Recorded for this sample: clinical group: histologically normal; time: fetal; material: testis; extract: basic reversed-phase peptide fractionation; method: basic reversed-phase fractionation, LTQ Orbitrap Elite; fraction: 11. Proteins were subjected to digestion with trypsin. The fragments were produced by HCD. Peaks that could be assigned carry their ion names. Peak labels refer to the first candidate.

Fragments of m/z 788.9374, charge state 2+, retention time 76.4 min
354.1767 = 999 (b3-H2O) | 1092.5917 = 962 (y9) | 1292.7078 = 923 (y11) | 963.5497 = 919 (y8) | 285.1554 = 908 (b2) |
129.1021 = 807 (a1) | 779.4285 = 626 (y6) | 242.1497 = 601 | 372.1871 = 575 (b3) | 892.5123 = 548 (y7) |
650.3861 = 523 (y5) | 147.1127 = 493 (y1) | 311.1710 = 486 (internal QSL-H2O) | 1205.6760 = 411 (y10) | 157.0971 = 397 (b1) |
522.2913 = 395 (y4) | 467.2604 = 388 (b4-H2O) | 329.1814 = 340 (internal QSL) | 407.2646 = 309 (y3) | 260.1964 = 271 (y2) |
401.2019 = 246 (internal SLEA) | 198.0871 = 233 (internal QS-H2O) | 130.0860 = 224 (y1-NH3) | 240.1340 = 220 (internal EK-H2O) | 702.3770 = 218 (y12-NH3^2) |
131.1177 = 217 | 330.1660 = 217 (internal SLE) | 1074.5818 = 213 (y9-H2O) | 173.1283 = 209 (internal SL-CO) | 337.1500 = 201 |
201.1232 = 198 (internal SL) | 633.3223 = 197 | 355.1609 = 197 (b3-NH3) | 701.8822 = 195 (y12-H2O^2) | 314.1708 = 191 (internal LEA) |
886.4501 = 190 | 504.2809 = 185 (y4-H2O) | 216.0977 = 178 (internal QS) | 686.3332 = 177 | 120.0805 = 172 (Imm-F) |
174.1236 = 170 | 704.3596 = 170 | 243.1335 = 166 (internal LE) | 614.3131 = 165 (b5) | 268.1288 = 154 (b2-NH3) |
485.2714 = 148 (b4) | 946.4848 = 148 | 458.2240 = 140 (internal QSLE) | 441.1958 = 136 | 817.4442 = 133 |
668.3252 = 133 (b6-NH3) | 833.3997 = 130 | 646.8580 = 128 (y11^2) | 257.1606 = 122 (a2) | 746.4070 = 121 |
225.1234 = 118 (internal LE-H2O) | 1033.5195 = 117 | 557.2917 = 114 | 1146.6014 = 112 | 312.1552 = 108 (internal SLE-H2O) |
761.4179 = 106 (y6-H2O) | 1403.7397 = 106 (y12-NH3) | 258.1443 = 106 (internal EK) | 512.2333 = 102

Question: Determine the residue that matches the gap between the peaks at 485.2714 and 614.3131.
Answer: The separation is 129.0417, consistent with glutamate (E) at residue mass 129.0426.

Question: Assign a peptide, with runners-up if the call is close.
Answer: [Carbamyl]-LQSLEAIEKDFLK
Match confidence: 99%

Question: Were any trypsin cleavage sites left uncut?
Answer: Cleavage did not occur after K9; the total is 1.

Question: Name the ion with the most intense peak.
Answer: mz=354.1767; ion=b3-H2O; description=the first 3 residues (LQS), charge 1+ after loss of water

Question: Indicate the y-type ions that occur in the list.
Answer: y1, y2, y3, y4, y5, y6, y7, y8, y9, y10 and y11.